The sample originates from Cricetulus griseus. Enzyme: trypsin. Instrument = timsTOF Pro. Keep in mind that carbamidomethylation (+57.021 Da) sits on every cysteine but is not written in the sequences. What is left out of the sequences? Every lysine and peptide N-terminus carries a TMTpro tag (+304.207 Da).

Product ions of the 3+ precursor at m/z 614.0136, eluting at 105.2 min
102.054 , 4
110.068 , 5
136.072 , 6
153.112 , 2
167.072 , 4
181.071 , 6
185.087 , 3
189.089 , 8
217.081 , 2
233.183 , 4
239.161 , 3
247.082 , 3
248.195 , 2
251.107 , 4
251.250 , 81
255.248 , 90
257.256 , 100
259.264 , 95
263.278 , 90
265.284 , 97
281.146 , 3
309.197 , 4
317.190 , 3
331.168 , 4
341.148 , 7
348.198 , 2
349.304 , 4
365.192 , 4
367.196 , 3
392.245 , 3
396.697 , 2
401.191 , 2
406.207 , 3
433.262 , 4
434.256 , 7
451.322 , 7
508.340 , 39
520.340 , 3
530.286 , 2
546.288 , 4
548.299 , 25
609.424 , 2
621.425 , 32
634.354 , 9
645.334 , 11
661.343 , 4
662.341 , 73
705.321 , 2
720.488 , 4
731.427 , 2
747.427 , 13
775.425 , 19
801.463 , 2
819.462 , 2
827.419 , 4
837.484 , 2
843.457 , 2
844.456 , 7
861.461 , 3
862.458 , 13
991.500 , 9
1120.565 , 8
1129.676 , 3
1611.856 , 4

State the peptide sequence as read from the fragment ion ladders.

The neutral mass of the precursor (m/z 614.0136, 3+) is 1839.019 Da.

Take water plus a proton (19.018) as the start and read the y series from the C-terminus:
y1 451.322: +432.304 = K(+304.21)
y2 508.340: +57.018 = G
y3 621.425: +113.085 = L/I
y4 720.488: +99.063 = V
The gap from the last y ion to the whole peptide (MH+) is 1119.54, which corresponds to a gap, left open

Start at 1.007 (a proton) and follow the b series from the N-terminus:
b1 434.256: +433.249 = E with the terminal +304.21
b2 548.299: +114.043 = N
b3 662.341: +114.042 = N
b4 775.425: +113.084 = L/I
b5 862.458: +87.033 = S
b6 991.500: +129.042 = E

b 991.500 plus y 720.488 differs from the neutral mass plus two protons by 129.05 = E

The peptide assignment is ENNLSEEVLGK, for which the calculated mass is 1839.023 Da. Telling L from I takes more than these masses.

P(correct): 0.99
Identified fragments: y1 = 451.322; y2 = 508.340; y3 = 621.425; y4 = 720.488; b1 = 434.256; b2 = 548.299; b3 = 662.341; b4 = 775.425; b5 = 862.458; b6 = 991.500; b2-H2O = 530.286; a4 = 747.427; imm. E = 102.054